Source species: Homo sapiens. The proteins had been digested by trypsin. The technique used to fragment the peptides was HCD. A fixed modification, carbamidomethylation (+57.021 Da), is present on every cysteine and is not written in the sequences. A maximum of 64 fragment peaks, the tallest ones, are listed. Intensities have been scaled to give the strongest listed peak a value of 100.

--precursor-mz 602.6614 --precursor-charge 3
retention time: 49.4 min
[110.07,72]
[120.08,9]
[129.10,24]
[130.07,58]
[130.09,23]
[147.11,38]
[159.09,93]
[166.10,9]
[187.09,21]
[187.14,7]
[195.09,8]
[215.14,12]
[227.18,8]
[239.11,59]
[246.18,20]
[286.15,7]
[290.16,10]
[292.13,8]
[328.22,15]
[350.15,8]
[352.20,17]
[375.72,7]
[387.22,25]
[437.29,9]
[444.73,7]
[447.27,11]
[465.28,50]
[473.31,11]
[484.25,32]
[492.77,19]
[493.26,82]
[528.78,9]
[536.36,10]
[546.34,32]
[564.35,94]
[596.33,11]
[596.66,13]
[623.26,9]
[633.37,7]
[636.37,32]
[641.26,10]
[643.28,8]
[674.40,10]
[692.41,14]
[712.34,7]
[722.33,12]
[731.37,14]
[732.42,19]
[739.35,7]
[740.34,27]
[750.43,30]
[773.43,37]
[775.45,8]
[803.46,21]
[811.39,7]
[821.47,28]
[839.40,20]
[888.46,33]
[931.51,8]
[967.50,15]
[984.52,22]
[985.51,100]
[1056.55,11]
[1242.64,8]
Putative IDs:
1. HTLLVWAPN[+0.9840]HYQVVK	99%
Modified residues: deamidation on N9
Molecular formula: C86H128N22O21
Precursor mass error: -0.0 ppm
Share of listed intensity explained: 77%
Backbone bonds with an ion: 13 of 14
Species: Homo sapiens
Measured neutral mass: 1804.962 Da
Order not shown by the fragments: H1-T2
Explained peaks: Imm-H = 110.07 | y1-H2O = 129.10 | y1-NH3 = 130.09 | y1 = 147.11 | Imm-W = 159.09 | TL-CO internal = 187.14 | TL internal = 215.14 | LL internal = 227.18 | b2 = 239.11 | y2 = 246.18 | VW internal = 286.15 | YQ internal = 292.13 | y3-NH3 = 328.22 | PN[+0.9840]H internal = 350.15 | b3 = 352.20 | b6²⁺ = 375.72 | y6²⁺ = 387.22 | a4 = 437.29 | y7²⁺ = 444.73 | b4-H2O = 447.27 | b4 = 465.28 | y4 = 473.31 | y8²⁺ = 493.26 | y9²⁺ = 528.78 | a5 = 536.36 | b5-H2O = 546.34 | b5 = 564.35 | prec-H2O³⁺ = 596.66 | y5 = 636.37 | PN[+0.9840]HYQ internal = 641.26 | b12²⁺ = 731.37 | b6-H2O = 732.42 | PN[+0.9840]HYQV internal = 740.34 | b6 = 750.43 | y6 = 773.43 | b7-H2O = 803.46 | b7 = 821.47 | y7 = 888.46 | y8 = 985.51 | y9 = 1056.55